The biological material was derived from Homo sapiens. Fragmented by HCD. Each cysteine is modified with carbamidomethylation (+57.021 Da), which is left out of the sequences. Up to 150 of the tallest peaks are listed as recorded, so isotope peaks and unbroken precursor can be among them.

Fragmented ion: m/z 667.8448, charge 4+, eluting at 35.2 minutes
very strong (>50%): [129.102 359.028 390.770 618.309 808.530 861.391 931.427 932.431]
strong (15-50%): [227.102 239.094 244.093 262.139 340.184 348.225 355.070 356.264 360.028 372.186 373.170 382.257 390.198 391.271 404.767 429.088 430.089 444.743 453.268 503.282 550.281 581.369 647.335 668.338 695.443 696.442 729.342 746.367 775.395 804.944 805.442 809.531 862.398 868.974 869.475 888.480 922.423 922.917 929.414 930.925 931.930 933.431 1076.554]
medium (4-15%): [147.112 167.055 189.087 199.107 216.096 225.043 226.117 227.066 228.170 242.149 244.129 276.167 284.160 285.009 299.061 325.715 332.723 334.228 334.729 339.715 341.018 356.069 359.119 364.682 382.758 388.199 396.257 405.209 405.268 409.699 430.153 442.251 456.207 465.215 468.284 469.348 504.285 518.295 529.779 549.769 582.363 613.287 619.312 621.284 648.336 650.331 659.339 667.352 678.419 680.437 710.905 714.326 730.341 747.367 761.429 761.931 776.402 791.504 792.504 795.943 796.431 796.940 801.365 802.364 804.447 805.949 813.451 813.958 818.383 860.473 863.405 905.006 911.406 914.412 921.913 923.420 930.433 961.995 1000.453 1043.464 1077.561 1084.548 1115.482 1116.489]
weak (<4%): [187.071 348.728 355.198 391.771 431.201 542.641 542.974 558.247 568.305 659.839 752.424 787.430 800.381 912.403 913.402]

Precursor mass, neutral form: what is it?
That works out to 2667.350 Da: (m/z − 1.00728) × 4.

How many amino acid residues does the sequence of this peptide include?
Residue count: 23.

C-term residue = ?
Lysine, written K.

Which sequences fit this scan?
1. KVKPELLPEKEETSQADQDIQDK: secure

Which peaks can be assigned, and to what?
147.112 is y1, 262.139 is y2, 390.198 is y3, 503.282 is y4, 618.309 is y5, 746.367 is y6, 861.391 is y7, 431.201 is y7^2, 932.431 is y8, 930.925 is y16^2, 228.170 is b2, 356.264 is b3, 582.363 is b5, 695.443 is b6, 348.225 is b6^2, 808.530 is b7, 404.767 is b7^2, 710.905 is b12^2, 761.429 is b13^2, 804.944 is b14^2, 868.974 is b15^2, 129.102 is y1-18, 244.129 is y2-18, 372.186 is y3-18, 373.170 is y3-17, 729.342 is y6-17, 364.682 is y6-18^2, 914.412 is y8-18, 1043.464 is y9-17, 921.913 is y16-18^2, 678.419 is b6-17, 339.715 is b6-17^2, 791.504 is b7-17, 396.257 is b7-17^2, 752.424 is b13-18^2, 795.943 is b14-18^2, 796.431 is b14-17^2, 187.071 is internal AD, 189.087 is internal TS, 199.107 is internal PE-28, 216.096 is internal SQ, 227.102 is internal PE, 242.149 is internal IQ, 244.093 is internal DQ, 340.184 is internal PEL, 355.198 is internal KPE, 359.119 is internal DQD, 430.153 is internal ADQD, 453.268 is internal PELL, 468.284 is internal KPEL, 714.326 is internal PEKEET, 348.728 is b6^2 M+1, 405.268 is b7^2 M+1, 504.285 is y4 M+1, 619.312 is y5 M+1, 696.442 is b6 M+1, 730.341 is y6-17 M+1, 747.367 is y6 M+1, 761.931 is b13^2 M+1, 805.442 is b14^2 M+1, 805.949 is b14^2 M+2, 809.531 is b7 M+1, 862.398 is y7 M+1, 863.405 is y7 M+2, 869.475 is b15^2 M+1, 931.427 is y16^2 M+1, 931.930 is y16^2 M+2, 933.431 is y8 M+1

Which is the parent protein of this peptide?
Ephexin-1 (NGEF, Q8N5V2), residues 29 to 51.